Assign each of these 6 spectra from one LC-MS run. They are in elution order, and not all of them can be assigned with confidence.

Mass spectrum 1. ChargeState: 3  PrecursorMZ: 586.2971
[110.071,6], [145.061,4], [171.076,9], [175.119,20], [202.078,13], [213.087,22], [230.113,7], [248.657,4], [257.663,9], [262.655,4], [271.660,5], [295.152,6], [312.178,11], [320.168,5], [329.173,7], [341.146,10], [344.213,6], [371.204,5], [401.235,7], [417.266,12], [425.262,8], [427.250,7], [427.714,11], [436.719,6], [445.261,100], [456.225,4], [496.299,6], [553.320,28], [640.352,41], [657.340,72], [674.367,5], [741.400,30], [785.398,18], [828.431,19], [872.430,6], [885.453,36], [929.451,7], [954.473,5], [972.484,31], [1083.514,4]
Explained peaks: none made
Assignment: unidentified

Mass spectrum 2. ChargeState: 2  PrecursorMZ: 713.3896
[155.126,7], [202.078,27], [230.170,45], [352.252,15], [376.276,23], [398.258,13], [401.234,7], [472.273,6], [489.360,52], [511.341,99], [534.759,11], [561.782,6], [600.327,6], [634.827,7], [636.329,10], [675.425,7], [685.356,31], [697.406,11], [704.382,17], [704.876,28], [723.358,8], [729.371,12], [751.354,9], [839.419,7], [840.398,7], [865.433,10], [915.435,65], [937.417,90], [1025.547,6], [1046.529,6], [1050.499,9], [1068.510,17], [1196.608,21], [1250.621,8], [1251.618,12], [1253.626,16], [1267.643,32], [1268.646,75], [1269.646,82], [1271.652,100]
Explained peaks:
ion	m/z
tag ion	230.17
y1	376.28
b2	401.23
b3	472.27
y2	489.36
y8-17(2+)	561.78
b4	600.33
y4	675.43
p-18(2+)	704.38
p-17(2+)	704.88
a5	723.36
b5	751.35
b7	937.42
y7	1025.55
b8	1050.50
Assignment: (+229.16)-GNAQEADIK(+229.16) and a sodium ion in place of a proton (+21.982 Da), position not fixed by the fragments
Confidence: fairly confident, 90%

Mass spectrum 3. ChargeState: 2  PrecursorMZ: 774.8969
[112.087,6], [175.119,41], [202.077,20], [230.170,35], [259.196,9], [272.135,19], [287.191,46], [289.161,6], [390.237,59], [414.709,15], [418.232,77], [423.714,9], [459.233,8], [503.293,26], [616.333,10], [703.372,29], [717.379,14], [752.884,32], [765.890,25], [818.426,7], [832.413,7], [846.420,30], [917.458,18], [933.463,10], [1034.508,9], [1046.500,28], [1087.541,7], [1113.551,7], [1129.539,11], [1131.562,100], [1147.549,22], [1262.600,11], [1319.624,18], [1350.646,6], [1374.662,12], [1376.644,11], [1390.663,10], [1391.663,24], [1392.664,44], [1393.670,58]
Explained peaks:
ion	m/z
imm(R-17)	112.09
y1	175.12
tag ion	230.17
a1	259.20
y2-17	272.14
b1	287.19
y2	289.16
a2	390.24
b2	418.23
y4	503.29
b4	616.33
y6	703.37
b5	717.38
p-18(2+)	765.89
a6	818.43
y7	832.41
b6	846.42
b7	917.46
y8	933.46
y9	1034.51
b8	1046.50
y10-18	1113.55
b9-18	1129.54
y10	1131.56
b9	1147.55
y11	1262.60
b11	1374.66
Assignment: (+229.16)-GMPTTEAETINR
Confidence: confident, 99%
Elemental formula: C61[13C]4H110N17[15N]O23S | Calculated monoisotopic mass: 1547.7816 Da | Precursor mass error: -1.5 ppm | Share of listed intensity explained: 72%

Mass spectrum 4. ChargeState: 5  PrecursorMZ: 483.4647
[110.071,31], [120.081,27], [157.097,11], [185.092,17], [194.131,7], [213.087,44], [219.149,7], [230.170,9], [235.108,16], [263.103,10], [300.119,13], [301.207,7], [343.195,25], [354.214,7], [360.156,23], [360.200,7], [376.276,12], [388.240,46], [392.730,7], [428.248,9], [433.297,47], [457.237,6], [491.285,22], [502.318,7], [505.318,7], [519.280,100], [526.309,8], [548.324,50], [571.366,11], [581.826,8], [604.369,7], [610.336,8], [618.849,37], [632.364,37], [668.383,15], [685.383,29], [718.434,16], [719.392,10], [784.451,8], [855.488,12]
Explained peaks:
ion	m/z
imm(H)	110.07
imm(F)	120.08
VG internal	157.10
SP internal	185.09
PD internal	213.09
tag ion	230.17
DF-28 internal	235.11
DF internal	263.10
SPD internal	300.12
b1	301.21
QTI internal	343.20
PDF internal	360.16
y1	376.28
b2	388.24
y2	433.30
a3	491.29
b3	519.28
y8(2+)	526.31
y9-17(2+)	581.83
a4	604.37
y10-17(2+)	610.34
y10(2+)	618.85
b4	632.36
y11(2+)	668.38
b5	719.39
Assignment: (+229.16)-ASMISPDFVGQTIAVHN(-17.03)GK(+229.16)
Confidence: tentative, 60%
Other contenders: (+229.16)-ASMISPDFVGQ(-17.03)TIAVHNGK(+229.16) (doubtful, 10%); none of these (doubtful, 30%)

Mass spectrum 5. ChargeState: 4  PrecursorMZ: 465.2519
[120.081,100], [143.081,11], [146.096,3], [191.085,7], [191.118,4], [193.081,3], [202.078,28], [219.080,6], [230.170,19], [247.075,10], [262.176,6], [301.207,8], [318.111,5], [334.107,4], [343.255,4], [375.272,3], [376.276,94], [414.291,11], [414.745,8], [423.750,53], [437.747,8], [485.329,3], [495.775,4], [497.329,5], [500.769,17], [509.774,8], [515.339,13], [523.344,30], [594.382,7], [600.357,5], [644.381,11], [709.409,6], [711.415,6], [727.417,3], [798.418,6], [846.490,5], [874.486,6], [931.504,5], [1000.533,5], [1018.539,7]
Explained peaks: none made
Assignment: no reliable match

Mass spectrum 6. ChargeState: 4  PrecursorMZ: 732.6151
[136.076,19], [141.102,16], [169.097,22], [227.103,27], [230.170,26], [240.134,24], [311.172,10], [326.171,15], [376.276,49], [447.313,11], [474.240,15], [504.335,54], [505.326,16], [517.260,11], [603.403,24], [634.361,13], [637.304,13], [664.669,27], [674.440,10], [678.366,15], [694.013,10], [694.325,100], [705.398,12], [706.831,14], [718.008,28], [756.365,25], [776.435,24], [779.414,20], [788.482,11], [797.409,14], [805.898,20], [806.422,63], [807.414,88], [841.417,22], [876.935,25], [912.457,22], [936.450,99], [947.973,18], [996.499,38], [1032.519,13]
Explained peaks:
ion	m/z
imm(Y)	136.08
PA-28 internal	141.10
PA internal	169.10
EP internal	227.10
tag ion	230.17
PAA internal	240.13
PAAA internal	311.17
y1	376.28
b2	474.24
y3	634.36
b3	637.30
b4	694.33
y4	705.40
y13(2+)	706.83
y14(2+)	756.37
y5	776.44
a5	779.41
y15(2+)	805.90
b5	807.41
y16(2+)	841.42
y17(2+)	876.94
y18(2+)	912.46
b6	936.45
y19(2+)	947.97
y20(2+)	996.50
Assignment: (+229.16)-DEYGIEPAAAAVVVAAGGAGDAAEEK(+229.16) plus a calcium ion in place of two protons (+37.947 Da), site not determined
Confidence: fairly confident, 90%
Source protein: Large ribosomal subunit protein bL12 (rplL, A0A411DIF4) | Protein positions: 28-53

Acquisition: The specimen is from Chryseobacterium sp. P567. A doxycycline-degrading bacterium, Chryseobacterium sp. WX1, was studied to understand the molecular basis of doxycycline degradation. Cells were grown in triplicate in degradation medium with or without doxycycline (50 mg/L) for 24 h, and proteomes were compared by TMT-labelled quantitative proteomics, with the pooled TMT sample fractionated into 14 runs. Conditions of this sample: strain: WX1; material: cells; time: 24 h; medium: doxycycline degradation medium. Enzyme used for proteolysis: trypsin. Acquisition: HCD on Orbitrap Exploris 480.